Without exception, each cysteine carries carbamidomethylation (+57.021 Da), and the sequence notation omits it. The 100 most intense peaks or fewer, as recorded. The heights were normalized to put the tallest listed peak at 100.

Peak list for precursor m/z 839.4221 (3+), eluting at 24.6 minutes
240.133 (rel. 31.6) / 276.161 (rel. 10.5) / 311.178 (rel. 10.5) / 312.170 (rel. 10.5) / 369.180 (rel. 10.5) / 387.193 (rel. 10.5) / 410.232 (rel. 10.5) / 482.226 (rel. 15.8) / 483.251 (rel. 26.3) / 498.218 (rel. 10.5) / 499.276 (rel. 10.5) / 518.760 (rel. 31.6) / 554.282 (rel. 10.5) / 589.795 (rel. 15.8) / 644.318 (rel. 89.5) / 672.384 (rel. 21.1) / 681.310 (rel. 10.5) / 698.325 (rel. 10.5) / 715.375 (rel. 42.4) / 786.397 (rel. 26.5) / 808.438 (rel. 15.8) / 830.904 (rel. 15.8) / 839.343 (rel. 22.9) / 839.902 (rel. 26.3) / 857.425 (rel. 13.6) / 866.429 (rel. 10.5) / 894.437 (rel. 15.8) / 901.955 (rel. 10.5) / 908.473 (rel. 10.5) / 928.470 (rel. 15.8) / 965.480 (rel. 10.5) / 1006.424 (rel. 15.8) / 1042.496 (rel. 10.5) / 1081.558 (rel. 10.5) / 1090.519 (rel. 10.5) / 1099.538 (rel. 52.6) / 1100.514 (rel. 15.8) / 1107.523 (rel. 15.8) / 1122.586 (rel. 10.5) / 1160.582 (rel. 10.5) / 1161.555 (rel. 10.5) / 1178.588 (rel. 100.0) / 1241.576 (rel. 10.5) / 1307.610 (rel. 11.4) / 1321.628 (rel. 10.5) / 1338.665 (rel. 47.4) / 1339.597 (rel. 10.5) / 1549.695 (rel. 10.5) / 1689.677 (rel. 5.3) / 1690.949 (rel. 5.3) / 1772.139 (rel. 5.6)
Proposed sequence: NVGAGGGGGAPVAAAAPAAGGGAAAAPAAEEK (prob. 90%)
Modifications: none
Molecular formula: C105H170N34O38
Calculated monoisotopic mass: 2515.2415 Da
Precursor mass error: +1.2 ppm
Explained intensity: 56%
Cleavages seen: 12 of 31
Source protein: Large ribosomal subunit protein P1w (RPP1A, Q8LCW9)
Neutral mass: 2515.244 Da
Assignments: 1178.588 = b16, 644.318 = y6, 1099.538 = y13, 1338.665 = y16, 715.375 = y7, 240.133 = int AAP, 786.397 = y8, 894.437 = b12, 928.470 = y10, 857.425 = y9, 276.161 = y2, 387.193 = y3-H2O, 498.218 = int PAAEE, 698.325 = b10, 965.480 = b13, 1042.496 = y12, 1090.519 = b15-NH3, 1160.582 = b16-H2O, 1161.555 = b16-NH3, 1321.628 = y16-NH3

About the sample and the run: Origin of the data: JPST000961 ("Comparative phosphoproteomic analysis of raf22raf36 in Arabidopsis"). organism=Arabidopsis thaliana. Digestion: trypsin. Tandem mass spectra were obtained on TripleTOF 5600.